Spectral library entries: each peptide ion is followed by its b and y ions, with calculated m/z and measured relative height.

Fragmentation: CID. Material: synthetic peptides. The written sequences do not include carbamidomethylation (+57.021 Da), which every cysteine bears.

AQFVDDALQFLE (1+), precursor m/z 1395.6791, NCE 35
  536.27|2% <y(4)+>
  561.27|3% <b(5)+>
  649.36|2% <y(5)+>
  676.29|4% <b(6)+>
  720.39|2% <y(6)+>
  747.33|6% <b(7)+>
  835.42|2% <y(7)+>
  860.41|29% <b(8)+>
  950.45|3% <y(8)+>
  988.47|37% <b(9)+>
  1049.52|9% <y(9)+>
  1135.54|90% <b(10)+>
  1196.58|5% <y(10)+>
  1248.63|100% <b(11)+>

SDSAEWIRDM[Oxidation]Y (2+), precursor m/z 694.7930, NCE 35
  290.10|3% <b(3)+>
  329.12|5% <y(2)+>
  357.17|6% <y(5)++>
  361.14|2% <b(4)+>
  444.14|11% <y(3)+>
  473.22|4% <b(8)++>
  490.18|17% <b(5)+>
  514.73|17% <y(7)++>
  530.74|5% <b(9)++>
  550.25|2% <y(8)++>
  593.76|14% <y(9)++>
  600.24|100% <y(4)+>
  604.26|39% <b(10)++>
  651.28|1% <y(10)++>
  676.26|21% <b(6)+>
  713.33|50% <y(5)+>
  789.34|39% <b(7)+>
  899.41|52% <y(6)+>
  945.44|21% <b(8)+>
  1028.45|17% <y(7)+>
  1060.47|7% <b(9)+>
  1099.49|5% <y(8)+>
  1186.52|3% <y(9)+>
  1207.50|10% <b(10)+>

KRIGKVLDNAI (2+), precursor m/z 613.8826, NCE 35
  285.20|4% <b(2)+>
  317.18|4% <y(3)+>
  398.29|7% <b(3)+>
  415.24|1% <y(8)++>
  432.21|1% <y(4)+>
  455.31|5% <b(4)+>
  455.80|18% <b(8)++>
  512.82|25% <b(9)++>
  545.29|2% <y(5)+>
  548.34|100% <b(10)++>
  549.84|13% <y(10)++>
  583.40|12% <b(5)+>
  644.36|2% <y(6)+>
  682.47|12% <b(6)+>
  795.56|16% <b(7)+>
  910.58|32% <b(8)+>
  942.56|4% <y(9)+>

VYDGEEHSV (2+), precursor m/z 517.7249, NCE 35
  236.11|4% <y(4)++>
  263.14|26% <b(2)+>
  342.18|2% <y(3)+>
  378.17|12% <b(3)+>
  435.19|2% <b(4)+>
  459.19|6% <b(8)++>
  468.19|9% <y(8)++>
  471.22|6% <y(4)+>
  564.23|2% <b(5)+>
  600.26|2% <y(5)+>
  657.28|18% <y(6)+>
  772.31|100% <y(7)+>
  830.33|2% <b(7)+>
  917.36|1% <b(8)+>
  935.37|7% <y(8)+>

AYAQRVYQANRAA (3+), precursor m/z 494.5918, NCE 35
  235.11|15% <b(2)+>
  295.66|1% <b(5)++>
  306.14|5% <b(3)+>
  315.67|1% <y(6)++>
  345.19|4% <b(6)++>
  397.20|5% <y(7)++>
  426.72|10% <b(7)++>
  431.24|8% <y(4)+>
  434.20|6% <b(4)+>
  446.74|1% <y(8)++>
  502.27|13% <y(5)+>
  524.79|6% <y(9)++>
  526.27|4% <b(9)++>
  588.82|28% <y(10)++>
  590.30|6% <b(5)+>
  624.33|100% <y(11)++>
  630.33|12% <y(6)+>
  661.34|2% <b(11)++>
  689.37|14% <b(6)+>
  696.86|4% <b(12)++>
  705.87|6% <y(12)++>
  793.40|4% <y(7)+>
  852.44|2% <b(7)+>

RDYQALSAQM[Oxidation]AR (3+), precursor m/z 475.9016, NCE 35
  175.12|4% <y(1)+>
  197.10|6% <y(3)++>
  246.16|11% <y(2)+>
  261.13|6% <y(4)++>
  296.65|11% <y(5)++>
  317.65|17% <b(5)++>
  340.16|30% <y(6)++>
  374.19|42% <b(6)++>
  393.19|21% <y(3)+>
  396.71|23% <y(7)++>
  417.71|58% <b(7)++>
  432.22|25% <y(8)++>
  435.20|8% <b(3)+>
  453.23|53% <b(8)++>
  517.26|30% <b(9)++>
  521.25|55% <y(4)+>
  563.26|4% <b(4)+>
  577.78|4% <y(10)++>
  590.77|42% <b(10)++>
  592.29|100% <y(5)+>
  626.29|9% <b(11)++>
  634.29|23% <b(5)+>
  635.30|11% <y(11)++>
  679.32|43% <y(6)+>
  747.38|19% <b(6)+>
  792.40|9% <y(7)+>
  834.41|6% <b(7)+>
  905.45|2% <b(8)+>

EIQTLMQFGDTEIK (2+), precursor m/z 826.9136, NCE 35
  243.13|2% <b(2)+>
  260.20|4% <y(2)+>
  371.19|6% <b(3)+>
  389.24|4% <y(3)+>
  469.23|4% <y(8)++>
  472.24|17% <b(4)+>
  490.29|8% <y(4)+>
  534.76|6% <y(9)++>
  585.32|12% <b(5)+>
  591.30|4% <y(10)++>
  605.31|8% <y(5)+>
  641.82|6% <y(11)++>
  662.34|25% <y(6)+>
  705.85|42% <y(12)++>
  716.36|6% <b(6)+>
  762.39|19% <y(13)++>
  809.40|100% <y(7)+>
  844.42|4% <b(7)+>
  937.46|21% <y(8)+>
  991.49|10% <b(8)+>
  1048.51|6% <b(9)+>
  1068.50|40% <y(9)+>
  1163.54|6% <b(10)+>
  1181.59|6% <y(10)+>
  1264.59|4% <b(11)+>
  1282.63|8% <y(11)+>
  1393.63|2% <b(12)+>
  1410.69|6% <y(12)+>
  1506.71|8% <b(13)+>
  1523.78|6% <y(13)+>

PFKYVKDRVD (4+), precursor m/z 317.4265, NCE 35
  134.04|8% <y(1)+>
  187.12|4% <b(3)++>
  245.13|5% <b(2)+>
  255.15|7% <b(6)+++>
  268.65|4% <b(4)++>
  293.50|7% <b(7)+++>
  298.83|62% <y(7)+++>
  316.67|1% <y(5)++>
  341.53|2% <y(8)+++>
  345.53|26% <b(8)+++>
  366.21|20% <y(6)++>
  373.22|6% <b(3)+>
  378.55|19% <b(9)+++>
  382.23|3% <b(6)++>
  389.21|5% <y(3)+>
  390.55|100% <y(9)+++>
  439.74|2% <b(7)++>
  447.74|14% <y(7)++>
  504.24|6% <y(4)+>
  511.79|5% <y(8)++>
  517.79|7% <b(8)++>
  536.29|1% <b(4)+>
  632.34|1% <y(5)+>

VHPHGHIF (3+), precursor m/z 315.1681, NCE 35
  166.09|32% <y(1)+>
  208.62|6% <y(3)++>
  236.13|8% <b(4)++>
  237.13|100% <b(2)+>
  264.64|2% <b(5)++>
  279.17|10% <y(2)+>
  305.66|26% <y(5)++>
  333.17|21% <b(6)++>
  334.19|9% <b(3)+>
  354.18|42% <y(6)++>
  389.71|43% <b(7)++>
  416.23|1% <y(3)+>
  422.71|42% <y(7)++>
  473.25|5% <y(4)+>
  665.33|1% <b(6)+>

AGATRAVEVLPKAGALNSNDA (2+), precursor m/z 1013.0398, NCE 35
  457.25|1% <b(5)+>
  528.29|1% <b(6)+>
  627.36|2% <b(7)+>
  756.40|11% <b(8)+>
  761.34|2% <y(8)+>
  810.47|3% <b(17)++>
  832.38|4% <y(9)+>
  853.98|2% <b(18)++>
  855.47|15% <b(9)+>
  862.97|1% <y(17)++>
  911.00|5% <b(19)++>
  913.49|2% <y(18)++>
  949.01|3% <y(19)++>
  960.47|3% <y(10)+>
  968.55|100% <b(10)+>
  977.52|4% <y(20)++>
  1057.53|32% <y(11)+>
  1065.61|2% <b(11)+>
  1170.61|9% <y(12)+>
  1193.70|11% <b(12)+>
  1264.74|9% <b(13)+>
  1269.68|5% <y(13)+>
  1321.76|2% <b(14)+>
  1392.80|4% <b(15)+>
  1398.72|2% <y(14)+>
  1505.88|2% <b(16)+>

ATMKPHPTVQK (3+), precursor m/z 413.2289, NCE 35
  147.11|5% <y(1)+>
  173.09|7% <b(2)+>
  275.17|1% <y(2)+>
  286.67|100% <y(5)++>
  304.13|2% <b(3)+>
  333.67|12% <b(6)++>
  374.24|5% <y(3)+>
  403.73|9% <y(7)++>
  432.23|2% <b(4)+>
  467.78|11% <y(8)++>
  475.29|10% <y(4)+>
  482.26|5% <b(9)++>
  529.28|2% <b(5)+>
  533.30|36% <y(9)++>
  546.29|27% <b(10)++>
  572.34|21% <y(5)+>
  583.82|13% <y(10)++>
  666.34|30% <b(6)+>
  806.45|9% <y(7)+>

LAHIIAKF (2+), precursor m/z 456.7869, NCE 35
  166.09|26% <y(1)+>
  185.13|2% <b(2)+>
  294.18|6% <y(2)+>
  310.20|2% <b(6)++>
  322.19|17% <b(3)+>
  365.22|100% <y(3)+>
  374.25|29% <b(7)++>
  400.24|21% <y(7)++>
  435.27|21% <b(4)+>
  478.30|13% <y(4)+>
  548.36|10% <b(5)+>
  591.39|16% <y(5)+>
  619.39|30% <b(6)+>
  728.45|7% <y(6)+>
  747.49|25% <b(7)+>
  799.48|1% <y(7)+>

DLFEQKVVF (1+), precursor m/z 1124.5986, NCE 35
  376.19|2% <b(3)+>
  492.32|2% <y(4)+>
  505.23|6% <b(4)+>
  620.38|4% <y(5)+>
  633.29|13% <b(5)+>
  749.42|1% <y(6)+>
  761.38|13% <b(6)+>
  860.45|81% <b(7)+>
  896.49|1% <y(7)+>
  959.52|100% <b(8)+>
  1009.57|6% <y(8)+>

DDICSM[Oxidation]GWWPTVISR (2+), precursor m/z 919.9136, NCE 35
  262.15|2% <y(2)+>
  344.15|1% <b(3)+>
  375.24|19% <y(3)+>
  474.30|5% <y(4)+>
  504.18|2% <b(4)+>
  575.35|3% <y(5)+>
  591.21|2% <b(5)+>
  624.81|1% <y(10)++>
  668.33|2% <y(11)++>
  672.40|100% <y(6)+>
  738.24|4% <b(6)+>
  748.34|11% <y(12)++>
  795.26|3% <b(7)+>
  804.89|9% <y(13)++>
  858.48|46% <y(7)+>
  862.40|4% <y(14)++>
  981.34|21% <b(8)+>
  1044.56|4% <y(8)+>
  1101.58|14% <y(9)+>
  1167.42|48% <b(9)+>
  1248.62|7% <y(10)+>
  1264.48|2% <b(10)+>
  1335.65|12% <y(11)+>
  1365.52|2% <b(11)+>
  1464.59|17% <b(12)+>
  1577.68|11% <b(13)+>
  1664.71|4% <b(14)+>